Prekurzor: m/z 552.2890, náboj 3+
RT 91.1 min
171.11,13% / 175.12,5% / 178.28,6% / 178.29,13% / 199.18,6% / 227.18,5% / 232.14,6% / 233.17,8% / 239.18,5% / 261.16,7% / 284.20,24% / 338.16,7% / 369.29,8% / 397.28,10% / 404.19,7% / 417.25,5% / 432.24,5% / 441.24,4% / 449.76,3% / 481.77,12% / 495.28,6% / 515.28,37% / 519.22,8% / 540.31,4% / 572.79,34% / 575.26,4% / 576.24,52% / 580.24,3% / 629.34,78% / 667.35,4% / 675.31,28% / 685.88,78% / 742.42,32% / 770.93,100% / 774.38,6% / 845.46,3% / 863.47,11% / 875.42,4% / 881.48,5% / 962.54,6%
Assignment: IFSFTALTVVGDGN[Deamidated]GR
P(correct): 95%
Not ruled out: nothing close
Modified residues: deamidation on N14
Formula: C74H115N19O24
Monoisotopic mass: 1653.8362 Da
Mass error: +5.4 ppm
Share of listed intensity explained: 25%
Bonds covered: 10 of 15
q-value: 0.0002
Organism: Escherichia coli
Order taken from the database: I1-F2, S3-A6, G13-N14
What each peak is:
171.11,13% none / 175.12,5% y1 / 178.28,6% none / 178.29,13% none / 199.18,6% none / 227.18,5% none / 232.14,6% y2 / 233.17,8% a2 / 239.18,5% none / 261.16,7% b2 / 284.20,24% none / 338.16,7% y7(2+) / 369.29,8% none / 397.28,10% none / 404.19,7% y4 / 417.25,5% none / 432.24,5% none / 441.24,4% none / 449.76,3% none / 481.77,12% none / 495.28,6% none / 515.28,37% none / 519.22,8% y5 / 540.31,4% none / 572.79,34% none / 575.26,4% none / 576.24,52% y6 / 580.24,3% none / 629.34,78% none / 667.35,4% b6 / 675.31,28% y7 / 685.88,78% none / 742.42,32% none / 770.93,100% none / 774.38,6% y8 / 845.46,3% none / 863.47,11% b8-18 / 875.42,4% y9 / 881.48,5% b8 / 962.54,6% b9-18

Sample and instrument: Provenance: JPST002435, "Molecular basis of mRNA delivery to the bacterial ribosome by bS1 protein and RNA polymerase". organism=Escherichia coli. Recorded for this sample: fraction: peptide SEC fraction 9. Digested with trypsin. How were the spectra acquired? On Orbitrap Fusion Lumos, using HCD.